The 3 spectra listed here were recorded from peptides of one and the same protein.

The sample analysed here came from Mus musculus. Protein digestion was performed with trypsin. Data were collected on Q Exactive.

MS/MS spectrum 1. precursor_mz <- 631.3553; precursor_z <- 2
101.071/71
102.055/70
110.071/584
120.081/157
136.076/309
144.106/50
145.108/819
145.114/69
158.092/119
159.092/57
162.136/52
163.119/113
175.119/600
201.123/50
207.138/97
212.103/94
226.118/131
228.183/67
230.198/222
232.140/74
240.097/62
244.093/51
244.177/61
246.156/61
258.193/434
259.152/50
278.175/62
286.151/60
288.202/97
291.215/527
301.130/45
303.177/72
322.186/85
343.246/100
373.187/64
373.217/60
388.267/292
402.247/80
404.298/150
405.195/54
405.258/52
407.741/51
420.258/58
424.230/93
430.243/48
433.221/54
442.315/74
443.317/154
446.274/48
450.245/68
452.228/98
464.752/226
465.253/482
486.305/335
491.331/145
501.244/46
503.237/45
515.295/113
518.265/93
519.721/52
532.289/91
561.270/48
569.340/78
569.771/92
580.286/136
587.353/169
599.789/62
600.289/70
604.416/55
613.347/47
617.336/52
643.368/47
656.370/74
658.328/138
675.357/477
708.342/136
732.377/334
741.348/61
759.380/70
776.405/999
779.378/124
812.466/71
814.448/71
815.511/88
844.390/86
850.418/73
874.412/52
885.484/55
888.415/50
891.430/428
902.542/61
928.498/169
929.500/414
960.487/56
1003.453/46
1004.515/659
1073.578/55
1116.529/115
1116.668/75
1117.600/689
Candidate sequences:
1) [iTRAQ4plex]-IIDTPQFQR | 99%
Annotated peaks:
| m/z | ion |
|---|---|
| 175.119 | y1 |
| 303.177 | y2 |
| 450.245 | y3 |
| 675.357 | y5 |
| 776.405 | y6 |
| 891.430 | y7 |
| 1004.515 | y8 |
| 258.193 | b1 |
| 486.305 | b3 |
| 587.353 | b4 |
| 812.466 | b6 |
| 158.092 | y1-NH3 |
| 286.151 | y2-NH3 |
| 433.221 | y3-NH3 |
| 658.328 | y5-NH3 |
| 759.380 | y6-NH3 |
| 874.412 | y7-NH3 |
| 569.340 | b4-H2O |
| 230.198 | a1 |
| 373.187 | int(PQF) |
| 501.244 | int(PQFQ) |
| 101.071 | Q immonium |
| 120.081 | F immonium |
| 145.108 | intact tag |

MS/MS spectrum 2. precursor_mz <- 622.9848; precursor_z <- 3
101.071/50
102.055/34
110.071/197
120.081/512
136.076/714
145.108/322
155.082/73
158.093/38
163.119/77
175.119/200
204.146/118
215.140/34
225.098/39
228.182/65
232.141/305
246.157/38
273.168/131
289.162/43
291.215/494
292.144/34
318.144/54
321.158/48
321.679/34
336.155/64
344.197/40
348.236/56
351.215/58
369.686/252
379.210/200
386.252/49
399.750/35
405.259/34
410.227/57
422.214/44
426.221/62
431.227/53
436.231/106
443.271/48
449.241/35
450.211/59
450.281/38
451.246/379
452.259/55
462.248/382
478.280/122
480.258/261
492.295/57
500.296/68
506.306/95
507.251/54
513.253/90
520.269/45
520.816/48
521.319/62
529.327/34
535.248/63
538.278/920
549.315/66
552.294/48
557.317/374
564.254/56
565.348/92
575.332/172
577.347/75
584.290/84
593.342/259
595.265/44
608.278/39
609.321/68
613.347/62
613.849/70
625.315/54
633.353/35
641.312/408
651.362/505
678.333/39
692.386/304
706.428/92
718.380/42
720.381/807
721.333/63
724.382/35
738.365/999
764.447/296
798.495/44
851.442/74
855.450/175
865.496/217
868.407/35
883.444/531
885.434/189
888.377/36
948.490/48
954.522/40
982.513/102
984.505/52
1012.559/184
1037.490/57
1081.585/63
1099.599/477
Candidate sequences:
1) [iTRAQ4plex]-QLGGGYYVFPGASHNR | 99%
Annotated peaks:
| m/z | ion |
|---|---|
| 175.119 | y1 |
| 289.162 | y2 |
| 426.221 | y3 |
| 513.253 | y4 |
| 584.290 | y5 |
| 641.312 | y6 |
| 321.158 | y6++ |
| 738.365 | y7 |
| 369.686 | y7++ |
| 885.434 | y8 |
| 984.505 | y9 |
| 273.168 | b1 |
| 386.252 | b2 |
| 443.271 | b3 |
| 500.296 | b4 |
| 557.317 | b5 |
| 720.381 | b6 |
| 883.444 | b7 |
| 982.513 | b8 |
| 158.093 | y1-NH3 |
| 721.333 | y7-NH3 |
| 868.407 | y8-NH3 |
| 692.386 | a6 |
| 855.450 | a7 |
| 954.522 | a8 |
| 155.082 | int(PG) |
| 225.098 | int(SH) |
| 344.197 | int(VFP) |
| 450.211 | int(PGASH) |
| 564.254 | int(PGASHN) |
| 101.071 | Q immonium |
| 110.071 | H immonium |
| 120.081 | F immonium |
| 136.076 | Y immonium |
| 145.108 | intact tag |

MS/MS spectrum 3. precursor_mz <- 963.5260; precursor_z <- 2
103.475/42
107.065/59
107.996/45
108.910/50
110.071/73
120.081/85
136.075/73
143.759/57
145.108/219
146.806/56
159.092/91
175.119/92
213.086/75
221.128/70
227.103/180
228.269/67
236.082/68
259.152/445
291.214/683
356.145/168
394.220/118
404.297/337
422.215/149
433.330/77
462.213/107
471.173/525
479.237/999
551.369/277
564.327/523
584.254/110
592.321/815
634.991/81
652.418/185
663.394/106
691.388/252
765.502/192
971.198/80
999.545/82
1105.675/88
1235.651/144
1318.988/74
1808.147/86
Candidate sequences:
1) [iTRAQ4plex]-NYGLVPEEDITFIK[iTRAQ4plex] | 99%
Annotated peaks:
| m/z | ion |
|---|---|
| 291.214 | y1 |
| 404.297 | y2 |
| 551.369 | y3 |
| 652.418 | y4 |
| 765.502 | y5 |
| 1235.651 | y9 |
| 259.152 | b1 |
| 422.215 | b2 |
| 479.237 | b3 |
| 592.321 | b4 |
| 691.388 | b5 |
| 462.213 | b3-NH3 |
| 394.220 | a2 |
| 564.327 | a4 |
| 663.394 | a5 |
| 227.103 | int(PE) |
| 356.145 | int(PEE) |
| 471.173 | int(PEED) |
| 584.254 | int(PEEDI) |
| 120.081 | F immonium |
| 136.075 | Y immonium |
| 145.108 | intact tag |

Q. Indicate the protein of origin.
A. Deoxynucleoside triphosphate triphosphohydrolase SAMHD1 (Samhd1, Q60710).

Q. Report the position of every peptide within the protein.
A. IIDTPQFQR (167-175), QLGGGYYVFPGASHNR (181-196), NYGLVPEEDITFIK (288-301).

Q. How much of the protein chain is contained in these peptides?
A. 39 of 658 amino acid residues (6%).